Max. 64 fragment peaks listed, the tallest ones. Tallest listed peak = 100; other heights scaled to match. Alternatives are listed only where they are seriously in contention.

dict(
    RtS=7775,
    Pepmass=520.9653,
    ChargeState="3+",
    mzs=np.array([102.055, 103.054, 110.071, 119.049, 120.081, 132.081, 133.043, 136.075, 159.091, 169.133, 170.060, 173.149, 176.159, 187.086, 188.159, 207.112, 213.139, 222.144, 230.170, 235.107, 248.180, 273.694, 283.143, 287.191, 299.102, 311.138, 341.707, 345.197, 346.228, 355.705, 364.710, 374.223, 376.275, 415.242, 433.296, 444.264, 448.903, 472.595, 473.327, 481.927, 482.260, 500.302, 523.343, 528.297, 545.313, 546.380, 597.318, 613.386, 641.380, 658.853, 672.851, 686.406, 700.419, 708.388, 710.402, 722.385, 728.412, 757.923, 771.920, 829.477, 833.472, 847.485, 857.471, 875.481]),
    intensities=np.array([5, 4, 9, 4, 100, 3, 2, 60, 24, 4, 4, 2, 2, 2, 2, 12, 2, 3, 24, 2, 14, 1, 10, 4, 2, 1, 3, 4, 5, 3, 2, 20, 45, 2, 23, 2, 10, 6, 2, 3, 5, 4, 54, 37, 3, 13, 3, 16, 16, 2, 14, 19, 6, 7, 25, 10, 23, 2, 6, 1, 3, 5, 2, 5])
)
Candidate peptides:
1. [+229.1629]-GSPGLSFYFK[+229.1629] (prob. 0.99)
Intensity explained: 70% | Source protein: Beta-mannosidase (Manba, Q8K2I4) | Position in protein: 335-344 | Observed mass: 1559.874 Da
Peak assignments: Imm-F 120.081; Imm-Y 136.075; int(SF-CO) 207.112; cleaved tag 230.170; int(SF) 235.107; int(FY-CO) 283.143; b1 287.191; int(FY) 311.138; a2 346.228; b2 374.223; y1 376.275; a4 500.302; y2 523.343; b4 528.297; a5 613.386; b5 641.380; y3 686.406; a6 700.419; b6-H2O 710.402; b6 728.412; y4 833.472; a7 847.485; b7-H2O 857.471; b7 875.481

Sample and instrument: Taxonomy: Mus musculus. Recorded for this sample: material: primary lung fibroblasts; tmt channels: control, hypoosmotic, hyperosmotic, low temperature, high temperature (duplicates) mixed in one run. Proteolysis was carried out with trypsin. Recorded with HCD fragmentation (instrument: Q Exactive).